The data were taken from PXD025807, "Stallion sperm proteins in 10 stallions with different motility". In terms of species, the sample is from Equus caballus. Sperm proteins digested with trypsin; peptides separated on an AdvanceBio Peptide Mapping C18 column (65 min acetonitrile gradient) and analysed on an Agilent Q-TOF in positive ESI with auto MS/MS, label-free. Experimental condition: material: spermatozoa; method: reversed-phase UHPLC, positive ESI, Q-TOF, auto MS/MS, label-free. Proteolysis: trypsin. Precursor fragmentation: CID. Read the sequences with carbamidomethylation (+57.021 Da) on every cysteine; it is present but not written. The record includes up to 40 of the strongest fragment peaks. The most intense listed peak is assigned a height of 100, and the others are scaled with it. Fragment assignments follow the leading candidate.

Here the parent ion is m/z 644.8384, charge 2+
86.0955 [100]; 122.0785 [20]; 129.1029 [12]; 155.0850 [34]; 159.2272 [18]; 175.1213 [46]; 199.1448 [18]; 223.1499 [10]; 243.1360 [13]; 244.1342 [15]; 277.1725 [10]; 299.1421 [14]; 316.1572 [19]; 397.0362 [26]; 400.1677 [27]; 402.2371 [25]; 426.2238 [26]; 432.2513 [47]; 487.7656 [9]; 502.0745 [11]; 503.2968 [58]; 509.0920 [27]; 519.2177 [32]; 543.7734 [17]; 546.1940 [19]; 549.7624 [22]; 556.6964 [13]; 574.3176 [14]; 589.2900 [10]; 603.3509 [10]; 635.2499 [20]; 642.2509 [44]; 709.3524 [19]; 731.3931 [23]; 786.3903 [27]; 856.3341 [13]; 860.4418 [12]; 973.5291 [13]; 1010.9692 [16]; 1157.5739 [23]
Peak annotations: y1 175.1213; y3 432.2513; y4 503.2968; y6 731.3931; y7 860.4418; y8 973.5291; b7 786.3903; y10-H2O 1157.5739; imm L/I 86.0955
Best candidate: LSDLEEVAKER
Certainty: 99%
Runners-up: n/a
Mods: none | Formula: C54H93N15O21 | Theoretical neutral mass: 1287.6670 Da | Share of listed intensity explained: 37% | Neutral mass: 1287.662 Da